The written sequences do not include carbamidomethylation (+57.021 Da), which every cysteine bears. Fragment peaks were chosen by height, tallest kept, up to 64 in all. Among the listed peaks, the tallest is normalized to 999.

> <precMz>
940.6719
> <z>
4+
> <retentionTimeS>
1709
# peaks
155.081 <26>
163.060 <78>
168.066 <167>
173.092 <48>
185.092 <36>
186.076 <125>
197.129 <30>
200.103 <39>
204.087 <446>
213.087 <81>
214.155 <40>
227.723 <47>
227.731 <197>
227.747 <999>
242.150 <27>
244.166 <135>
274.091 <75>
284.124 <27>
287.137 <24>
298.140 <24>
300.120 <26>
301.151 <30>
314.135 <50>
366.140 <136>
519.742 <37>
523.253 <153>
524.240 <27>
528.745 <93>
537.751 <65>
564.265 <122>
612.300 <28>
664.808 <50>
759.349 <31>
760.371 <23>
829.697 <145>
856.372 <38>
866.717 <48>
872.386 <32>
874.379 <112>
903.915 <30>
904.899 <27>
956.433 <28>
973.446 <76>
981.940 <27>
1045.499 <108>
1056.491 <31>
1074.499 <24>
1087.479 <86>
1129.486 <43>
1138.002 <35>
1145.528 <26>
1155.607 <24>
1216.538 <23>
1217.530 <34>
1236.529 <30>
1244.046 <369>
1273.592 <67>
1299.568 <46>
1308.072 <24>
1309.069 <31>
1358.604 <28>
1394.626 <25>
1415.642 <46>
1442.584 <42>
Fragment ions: y2 (244.166); y10 (1045.499); y10^2 (523.253); y13^2 (664.808); y14 (1415.642); y21^2 (1087.479); y22^2 (1138.002); y24^2 (1244.046); y24^3 (829.697); y25^2 (1308.072); y25^3 (872.386); b2 (242.150); b7 (759.349); b8 (874.379); b9 (973.446); b10 (1074.499); b11 (1145.528); b12 (1273.592); b23^2 (1216.538); y22-17^2 (1129.486); y25-17^2 (1299.568); b6-18 (612.300); b8-18 (856.372); b10-18 (1056.491); a2 (214.155); internal-PGE (284.124); internal-SQA (287.137); internal-PDS (300.120); internal-TAQ (301.151); internal-PDT (314.135)
Assignment: QLSTEAEDVTAQPDTPDSTDKDSPGEPSAESQAMPK (strong)
Modifications: none | Molecular formula: C153H243N41O67S | Precursor mass error: -0.1 ppm | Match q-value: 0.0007 | Measured neutral mass: 3758.658 Da | Stretches of unproven order: Q1-L2, S3-E7, P13-D14, P16-D22, P24-E26, P27-M34, P35-K36

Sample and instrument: The proteins underwent trypsin digestion. These are HCD spectra.